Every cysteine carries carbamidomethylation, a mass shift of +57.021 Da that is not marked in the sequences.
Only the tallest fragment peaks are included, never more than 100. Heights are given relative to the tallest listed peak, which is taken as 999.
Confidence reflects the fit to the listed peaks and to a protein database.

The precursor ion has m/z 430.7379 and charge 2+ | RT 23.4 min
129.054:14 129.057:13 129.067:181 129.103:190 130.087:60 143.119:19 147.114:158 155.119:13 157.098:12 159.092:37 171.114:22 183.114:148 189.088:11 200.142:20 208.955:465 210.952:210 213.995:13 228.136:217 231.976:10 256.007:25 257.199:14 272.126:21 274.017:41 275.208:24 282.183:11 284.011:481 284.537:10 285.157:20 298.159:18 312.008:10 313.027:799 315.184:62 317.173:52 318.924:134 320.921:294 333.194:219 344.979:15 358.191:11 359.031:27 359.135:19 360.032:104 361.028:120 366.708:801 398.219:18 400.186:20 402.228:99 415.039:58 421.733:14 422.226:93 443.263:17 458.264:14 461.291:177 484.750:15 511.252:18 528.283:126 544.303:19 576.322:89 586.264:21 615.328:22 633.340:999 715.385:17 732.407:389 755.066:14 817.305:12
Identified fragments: 129.067 b2, 129.103 y1-18, 130.087 y1-17, 143.119 int(AV-28), 147.114 y1, 157.098 int(VG), 159.092 Imm-W, 171.114 int(AV), 200.142 a3, 228.136 b3, 257.199 y2-18, 272.126 int(VGD), 275.208 y2, 285.157 b4, 315.184 int(WK), 317.173 y5^2, 358.191 y6-17^2, 359.135 int(GDW), 366.708 y6^2, 400.186 b5, 402.228 y7^2, 421.733 p-18^2, 422.226 p-17^2, 461.291 y3, 576.322 y4, 586.264 b6, 615.328 y5-18, 633.340 y5, 715.385 y6-17, 732.407 y6
Match: GAVGDWKK, 0.99
Chemical formula: C39H61N11O11
Monoisotopic mass: 859.4552 Da
Precursor mass error: +7.0 ppm
Intensity explained: 52%
Cleavages seen: 7 of 7
Protein: Sulfotransferase 1C4 (SULT1C4, O75897)
Observed mass: 859.461 Da
Stretches of unproven order: none

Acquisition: Sample species: Homo sapiens. Enzyme used for proteolysis: trypsin. The method of fragmentation was HCD.